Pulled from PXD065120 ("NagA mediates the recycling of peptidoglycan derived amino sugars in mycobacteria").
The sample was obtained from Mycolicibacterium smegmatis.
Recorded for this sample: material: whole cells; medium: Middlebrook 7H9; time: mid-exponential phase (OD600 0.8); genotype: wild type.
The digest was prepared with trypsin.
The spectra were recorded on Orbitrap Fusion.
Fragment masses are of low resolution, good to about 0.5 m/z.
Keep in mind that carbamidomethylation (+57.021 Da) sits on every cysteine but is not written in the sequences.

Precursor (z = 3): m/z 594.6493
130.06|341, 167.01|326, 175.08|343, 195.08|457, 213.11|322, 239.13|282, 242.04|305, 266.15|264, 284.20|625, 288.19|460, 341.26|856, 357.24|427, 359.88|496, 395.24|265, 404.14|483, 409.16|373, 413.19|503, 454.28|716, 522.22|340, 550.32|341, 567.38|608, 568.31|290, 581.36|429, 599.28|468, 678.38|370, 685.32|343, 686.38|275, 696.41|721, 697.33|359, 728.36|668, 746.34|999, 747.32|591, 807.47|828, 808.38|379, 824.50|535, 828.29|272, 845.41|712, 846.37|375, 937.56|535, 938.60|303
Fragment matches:
mz,ion
341.26,y3
454.28,y4
567.38,y5
696.41,y6
824.50,y7
937.56,y8
685.32,y11^2
175.08,b2
413.19,b4
599.28,b5
746.34,b6
845.41,b7
266.15,y2-18
728.36,b6-18
284.20,y2 or a3
395.24,b4-18 or y10^3
568.31,y5 iso1
697.33,y6 iso1
747.32,b6 iso1
846.37,b7 iso1
938.60,y8 iso1
Best hit: SSHTWFVLQELLGHK
Chance of being right: 0.99
Alternatives: none in contention
Modifications: none | Molecular formula: C83H124N22O22 | Error: +0.0 ppm | Intensity explained: 60% | Bonds covered: 10 of 14 | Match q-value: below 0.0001 | Protein's organism: Mycolicibacterium smegmatis | Measured neutral mass: 1780.926 Da | Residues whose order the peaks leave open: H3-T4, G13-K15